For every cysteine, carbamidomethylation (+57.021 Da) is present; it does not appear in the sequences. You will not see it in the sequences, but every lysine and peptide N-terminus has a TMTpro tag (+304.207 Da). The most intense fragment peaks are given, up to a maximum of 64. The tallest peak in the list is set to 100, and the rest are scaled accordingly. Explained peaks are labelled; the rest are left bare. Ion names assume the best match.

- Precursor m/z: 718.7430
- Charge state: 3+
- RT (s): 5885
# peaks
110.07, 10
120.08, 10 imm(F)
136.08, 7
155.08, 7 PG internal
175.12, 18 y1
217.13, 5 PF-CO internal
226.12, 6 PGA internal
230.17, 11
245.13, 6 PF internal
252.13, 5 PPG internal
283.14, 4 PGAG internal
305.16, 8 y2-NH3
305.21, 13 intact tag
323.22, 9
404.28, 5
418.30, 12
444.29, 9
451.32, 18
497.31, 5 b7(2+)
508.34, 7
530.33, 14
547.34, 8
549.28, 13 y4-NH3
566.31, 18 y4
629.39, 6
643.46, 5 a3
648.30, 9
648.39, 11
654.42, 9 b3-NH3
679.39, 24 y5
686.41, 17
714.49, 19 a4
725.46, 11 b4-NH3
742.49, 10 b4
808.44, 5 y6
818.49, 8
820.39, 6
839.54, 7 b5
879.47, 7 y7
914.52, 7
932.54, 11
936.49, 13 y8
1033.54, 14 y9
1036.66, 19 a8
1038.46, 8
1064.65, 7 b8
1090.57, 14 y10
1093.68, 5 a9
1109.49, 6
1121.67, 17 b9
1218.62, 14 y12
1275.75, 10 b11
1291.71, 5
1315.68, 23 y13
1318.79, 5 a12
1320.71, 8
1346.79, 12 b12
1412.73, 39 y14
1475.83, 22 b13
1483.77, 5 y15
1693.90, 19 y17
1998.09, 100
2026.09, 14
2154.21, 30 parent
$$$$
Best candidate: RPLAPPGAGPGAELPFFR, 99%
Modified residues: only the fixed ones
Formula: C95[13C]7H157N25[15N]2O24
Theoretical neutral mass: 2153.2070 Da
Share of listed intensity explained: 60%
Bonds covered: 14 of 17
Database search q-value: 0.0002
Source protein: Prolyl 3-hydroxylase 2 (P3h2, Q8CG71)
Neutral mass: 2153.207 Da
Residues whose order the peaks leave open: P2-L3, P15-F17

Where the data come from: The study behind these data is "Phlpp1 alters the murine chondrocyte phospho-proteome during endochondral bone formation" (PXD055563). Species sampled: Mus musculus. The proteins underwent trypsin digestion. Note that the instrument was Orbitrap Fusion Lumos.